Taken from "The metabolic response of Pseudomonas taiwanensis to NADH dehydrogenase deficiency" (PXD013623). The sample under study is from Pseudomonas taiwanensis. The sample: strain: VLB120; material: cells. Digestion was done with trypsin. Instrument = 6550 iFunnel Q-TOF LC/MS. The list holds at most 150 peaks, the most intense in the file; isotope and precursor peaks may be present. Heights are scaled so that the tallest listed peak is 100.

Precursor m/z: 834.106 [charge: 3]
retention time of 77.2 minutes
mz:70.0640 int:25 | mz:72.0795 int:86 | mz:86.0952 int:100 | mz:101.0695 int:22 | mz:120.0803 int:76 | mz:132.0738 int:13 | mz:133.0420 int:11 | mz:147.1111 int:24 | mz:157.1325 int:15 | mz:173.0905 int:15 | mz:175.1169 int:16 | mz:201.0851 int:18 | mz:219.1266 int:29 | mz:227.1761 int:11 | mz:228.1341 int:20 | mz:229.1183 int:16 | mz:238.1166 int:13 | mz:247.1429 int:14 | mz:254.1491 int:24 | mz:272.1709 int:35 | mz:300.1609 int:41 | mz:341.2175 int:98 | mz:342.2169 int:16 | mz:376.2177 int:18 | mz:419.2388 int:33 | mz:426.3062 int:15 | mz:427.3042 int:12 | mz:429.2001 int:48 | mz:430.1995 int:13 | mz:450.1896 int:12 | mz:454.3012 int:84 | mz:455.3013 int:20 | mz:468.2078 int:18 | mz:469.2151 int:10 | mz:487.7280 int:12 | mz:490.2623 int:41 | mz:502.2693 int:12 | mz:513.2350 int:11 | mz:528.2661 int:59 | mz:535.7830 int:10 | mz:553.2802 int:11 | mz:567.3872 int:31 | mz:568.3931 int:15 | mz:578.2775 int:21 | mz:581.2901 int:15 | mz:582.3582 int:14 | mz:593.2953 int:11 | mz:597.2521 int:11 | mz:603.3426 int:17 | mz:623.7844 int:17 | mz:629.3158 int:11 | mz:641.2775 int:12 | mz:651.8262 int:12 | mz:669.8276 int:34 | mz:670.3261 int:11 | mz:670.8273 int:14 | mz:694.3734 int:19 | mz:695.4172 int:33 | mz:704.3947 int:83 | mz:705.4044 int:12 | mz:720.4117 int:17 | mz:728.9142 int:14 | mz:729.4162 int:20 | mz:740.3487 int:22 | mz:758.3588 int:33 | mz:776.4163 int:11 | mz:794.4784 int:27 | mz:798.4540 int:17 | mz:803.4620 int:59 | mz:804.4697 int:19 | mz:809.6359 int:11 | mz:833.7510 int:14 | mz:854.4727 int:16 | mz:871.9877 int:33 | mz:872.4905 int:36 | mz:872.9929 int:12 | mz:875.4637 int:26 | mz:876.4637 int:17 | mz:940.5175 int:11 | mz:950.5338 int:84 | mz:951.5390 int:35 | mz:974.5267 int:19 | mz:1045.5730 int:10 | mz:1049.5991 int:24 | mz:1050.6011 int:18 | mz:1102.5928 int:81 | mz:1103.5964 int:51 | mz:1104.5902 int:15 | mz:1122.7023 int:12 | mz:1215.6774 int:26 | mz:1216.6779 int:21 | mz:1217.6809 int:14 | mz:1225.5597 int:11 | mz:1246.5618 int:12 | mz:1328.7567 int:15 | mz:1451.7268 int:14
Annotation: 147.1111 = y1 +K, 376.2177 = y3 +QT, 490.2623 = y4 +N, 603.3426 = y5 +L, 704.3947 = y6 +T, 803.4620 = y7 +V, 950.5338 = y8 +F, 1049.5991 = y9 +V, 871.9877 = y16++, 201.0851 = b2 +AE, 300.1609 = b3 +V, 429.2001 = b4 +E, 528.2661 = b5 +V, 629.3158 = b6 +T, 758.3588 = b7 +E, 1225.5597 = b12, 1451.7268 = b14 +LL, 740.3487 = b7-H2O, 173.0905 = a2, 227.1761 = int LL, 228.1341 = int LN, 229.1183 = int EV, 247.1429 = int VF, 468.2078 = int PTGPD, 581.2901 = int PTGPDL, 70.0640 = immonium P, 72.0795 = immonium V, 86.0952 = immonium L/I, 101.0695 = immonium Q, 120.0803 = immonium F, 430.1995 = b4 iso1, 469.2151 = int PTGPD iso1, 705.4044 = y6 iso1, 804.4697 = y7 iso1, 872.4905 = y16++ iso1, 872.9929 = y16++ iso2, 951.5390 = y8 iso1, 1050.6011 = y9 iso1
Proposed peptide: AEVEVTEPTGPDLLVFVTLNQTK
Conf.: 99%
Calculated mass: 2499.3108 Da; Bonds covered: 15 of 22; From protein: Sn-glycerol-3-phosphate ABC transporter ATP-binding protein UgpC (ugpC, A0ABR6V4S7); Position in protein: 306-328; Taxon: Pseudomonas taiwanensis; Order not shown by the fragments: A1-E2, P8-D12, Q21-T22
Likely co-fragmented peptide: IVQIIGAVIDVEFPR, 2+, precursor 834.98. Ions: 272.1709 = y2, 341.2175 = b3, 419.2388 = y3, 454.3012 = b4, 567.3872 = b5, 875.4637 = y7, 974.5267 = y8, 1045.5730 = y9, 1102.5928 = y10, 1215.6774 = y11, 1328.7567 = y12